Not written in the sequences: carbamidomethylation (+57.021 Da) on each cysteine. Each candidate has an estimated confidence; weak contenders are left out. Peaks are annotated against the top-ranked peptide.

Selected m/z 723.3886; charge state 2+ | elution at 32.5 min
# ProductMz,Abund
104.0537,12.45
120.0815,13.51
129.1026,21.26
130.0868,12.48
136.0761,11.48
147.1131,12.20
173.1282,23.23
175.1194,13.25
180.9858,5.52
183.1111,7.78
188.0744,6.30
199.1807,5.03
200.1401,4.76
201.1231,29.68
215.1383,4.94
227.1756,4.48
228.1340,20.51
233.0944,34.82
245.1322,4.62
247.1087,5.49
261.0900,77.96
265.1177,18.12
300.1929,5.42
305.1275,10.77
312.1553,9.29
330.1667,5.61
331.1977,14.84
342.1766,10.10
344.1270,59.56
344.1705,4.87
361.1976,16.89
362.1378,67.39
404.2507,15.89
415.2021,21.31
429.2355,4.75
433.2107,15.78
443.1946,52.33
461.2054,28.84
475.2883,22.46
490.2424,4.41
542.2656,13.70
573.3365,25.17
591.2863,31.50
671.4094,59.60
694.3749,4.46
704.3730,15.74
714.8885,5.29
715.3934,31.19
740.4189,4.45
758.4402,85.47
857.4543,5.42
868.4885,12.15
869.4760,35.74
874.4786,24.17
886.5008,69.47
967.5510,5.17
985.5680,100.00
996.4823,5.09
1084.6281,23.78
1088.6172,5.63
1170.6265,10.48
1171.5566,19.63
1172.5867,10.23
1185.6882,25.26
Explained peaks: y1 +K = 147.1131; y4 +GTV = 404.2507; y5 +A = 475.2883; y7 +PV = 671.4094; y8 +S = 758.4402; y9 +Q = 886.5008; y10 +V = 985.5680; y11 +V = 1084.6281; y12 +T = 1185.6882; b2 +ME = 261.0900; b3 +T = 362.1378; b4 +V = 461.2054; y1-H2O = 129.1026; y1-NH3 = 130.0868; y9-H2O = 868.4885; y9-NH3 = 869.4760; y10-H2O = 967.5510; b3-H2O = 344.1270; b4-H2O = 443.1946; b5-H2O = 542.2656; a2 = 233.0944; a4 = 433.2107; internal TV-CO = 173.1282; internal TV-H2O = 183.1111; internal VQ-CO = 200.1401; internal TV = 201.1231; internal VQ = 228.1340; internal TVV = 300.1929; internal ETV-H2O = 312.1553; internal ETV = 330.1667; internal ETVV = 429.2355; immonium M = 104.0537
Peptide: METVVQSPVAGTVK
Probability: 0.99
Modifications: none | Molecular formula: C62H108N16O21S | Error: +2.1 ppm | Share of listed intensity explained: 72% | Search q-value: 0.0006 | Source protein: Pyruvate carboxylase (PSYICH_LOCUS11609, A0A9P0CYZ9) | Observed mass: 1444.763 Da

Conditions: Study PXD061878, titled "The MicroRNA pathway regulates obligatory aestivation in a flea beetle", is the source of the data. The sample originates from Psylliodes chrysocephalus. The sample: material: whole body, adult females (pool of 4). Digestion was done with trypsin. These are HCD spectra acquired on Q Exactive.